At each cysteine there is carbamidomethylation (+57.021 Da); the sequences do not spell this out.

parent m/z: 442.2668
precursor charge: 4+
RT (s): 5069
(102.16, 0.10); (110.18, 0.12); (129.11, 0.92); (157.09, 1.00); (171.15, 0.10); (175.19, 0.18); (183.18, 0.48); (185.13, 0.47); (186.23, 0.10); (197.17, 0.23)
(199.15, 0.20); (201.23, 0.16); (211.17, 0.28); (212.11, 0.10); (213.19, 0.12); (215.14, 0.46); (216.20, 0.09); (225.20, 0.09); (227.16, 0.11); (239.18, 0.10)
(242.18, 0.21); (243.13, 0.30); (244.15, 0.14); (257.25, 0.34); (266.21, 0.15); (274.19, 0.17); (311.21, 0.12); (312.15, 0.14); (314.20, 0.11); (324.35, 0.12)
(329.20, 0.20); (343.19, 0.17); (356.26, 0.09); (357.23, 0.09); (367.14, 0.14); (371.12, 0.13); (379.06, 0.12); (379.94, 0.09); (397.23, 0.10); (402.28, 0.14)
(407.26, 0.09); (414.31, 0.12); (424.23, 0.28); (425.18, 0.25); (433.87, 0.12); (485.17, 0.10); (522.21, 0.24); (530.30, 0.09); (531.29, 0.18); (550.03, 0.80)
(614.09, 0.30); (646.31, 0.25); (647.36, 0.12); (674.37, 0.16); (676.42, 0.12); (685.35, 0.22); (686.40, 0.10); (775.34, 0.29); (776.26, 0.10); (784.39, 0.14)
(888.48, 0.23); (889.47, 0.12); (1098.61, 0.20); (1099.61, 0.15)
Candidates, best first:
  ALELLKPLLEDEKVR - 99%
Mods: none
Precursor error: +1.8 ppm
Residues the ladder does not order: A1-L2, P7-L8
Peak labels:
157.09	a2 or y1-H2O
550.03	y9++
185.13	b2
614.09	y10++
775.34	y6
646.31	y5
888.48	y7
1098.61	y9
175.19	y1
531.29	y4
274.19	y2
1099.61	y9 M+1
266.21	y4++
402.28	y3
889.47	y7 M+1
647.36	y5 M+1
314.20	b3
776.26	y6 M+1

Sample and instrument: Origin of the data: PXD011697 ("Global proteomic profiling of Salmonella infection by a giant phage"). Sample organism: Salmonella phage SPN3US. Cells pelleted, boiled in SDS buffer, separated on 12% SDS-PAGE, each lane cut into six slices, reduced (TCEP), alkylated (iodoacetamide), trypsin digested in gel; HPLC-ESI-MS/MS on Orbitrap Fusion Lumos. The sample: material: cells; medium: M9CA medium with glucose. Protease for the digest: trypsin. The experiment used Orbitrap Fusion Lumos as its mass spectrometer. MS2 resolution: low (0.5 m/z tolerance).